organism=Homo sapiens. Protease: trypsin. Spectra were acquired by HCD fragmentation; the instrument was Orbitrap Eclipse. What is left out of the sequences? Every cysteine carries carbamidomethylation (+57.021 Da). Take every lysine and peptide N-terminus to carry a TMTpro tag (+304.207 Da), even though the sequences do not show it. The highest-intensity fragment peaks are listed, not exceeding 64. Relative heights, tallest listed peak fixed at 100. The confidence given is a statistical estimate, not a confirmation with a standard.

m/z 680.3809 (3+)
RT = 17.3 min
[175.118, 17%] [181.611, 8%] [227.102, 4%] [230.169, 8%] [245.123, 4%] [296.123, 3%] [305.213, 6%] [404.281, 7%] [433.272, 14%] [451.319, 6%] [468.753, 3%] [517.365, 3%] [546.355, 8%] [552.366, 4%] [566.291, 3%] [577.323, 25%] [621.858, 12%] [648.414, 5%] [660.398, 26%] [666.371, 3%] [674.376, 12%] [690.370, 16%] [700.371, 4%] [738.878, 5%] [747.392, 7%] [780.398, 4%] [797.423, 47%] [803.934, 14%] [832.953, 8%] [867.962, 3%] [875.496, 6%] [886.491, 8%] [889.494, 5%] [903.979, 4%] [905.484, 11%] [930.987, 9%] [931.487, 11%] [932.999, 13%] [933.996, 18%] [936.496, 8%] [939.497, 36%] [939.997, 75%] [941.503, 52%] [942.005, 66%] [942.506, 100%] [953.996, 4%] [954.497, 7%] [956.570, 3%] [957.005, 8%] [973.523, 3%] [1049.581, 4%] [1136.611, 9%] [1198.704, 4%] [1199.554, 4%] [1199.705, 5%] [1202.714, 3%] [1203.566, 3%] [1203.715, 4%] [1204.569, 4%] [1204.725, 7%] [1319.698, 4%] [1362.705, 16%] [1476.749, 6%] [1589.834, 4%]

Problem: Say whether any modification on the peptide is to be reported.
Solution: No, nothing to report.

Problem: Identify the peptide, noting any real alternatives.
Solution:
1. QLNPESIRPGGPGGLSR (very strong, 99%)

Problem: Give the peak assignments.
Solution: 175.118 [y1+], 700.371 [y8+], 797.423 [y9+], 577.323 [y12++], 690.370 [y14++], 747.392 [y15++], 803.934 [y16++], 433.272 [b1+], 546.355 [b2+], 660.398 [b3+], 886.491 [b5+], 973.523 [b6+], 621.858 [b8++], 832.953 [b14++], 889.494 [b15++], 245.123 [y2-NH3+], 780.398 [y9-NH3+], 936.496 [y10-NH3+], 468.753 [y10-NH3++], 1049.581 [y11-NH3+], 1136.611 [y12-NH3+], 1362.705 [y14-NH3+], 1476.749 [y15-NH3+], 738.878 [y15-NH3++], 1589.834 [y16-NH3+], 674.376 [parent-H2O+++], 305.213 [cleaved tag]

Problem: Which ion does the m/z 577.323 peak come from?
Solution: Ion: y12++. m/z: 577.323. Corresponds to the last 12 residues (SIRPGGPGGLSR), charge 2+.

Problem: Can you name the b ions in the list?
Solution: b1, b2, b3, b5, b6, b8, b14 and b15.

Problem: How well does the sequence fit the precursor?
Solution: m/z calculated: 680.3821. Resulting error: -1.7 ppm.